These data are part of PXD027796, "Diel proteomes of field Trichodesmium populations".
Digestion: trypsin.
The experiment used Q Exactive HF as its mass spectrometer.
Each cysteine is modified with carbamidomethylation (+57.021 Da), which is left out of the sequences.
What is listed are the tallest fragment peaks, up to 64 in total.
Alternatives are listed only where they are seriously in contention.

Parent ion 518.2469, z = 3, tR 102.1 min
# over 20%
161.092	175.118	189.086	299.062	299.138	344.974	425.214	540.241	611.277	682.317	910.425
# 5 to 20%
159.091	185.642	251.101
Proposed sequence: TSYYKDLAADYSR
Confidence: 99%
Precursor error: -1.1 ppm
Order not fixed by the main ion series: T1-S2, Y3-K5, D6-L7, Y11-S12
Fragment annotation: 161.092 (a2), 175.118 (y1), 189.086 (b2), 251.101 (SY internal), 425.214 (y3), 540.241 (y4), 611.277 (y5), 682.317 (y6), 910.425 (y8)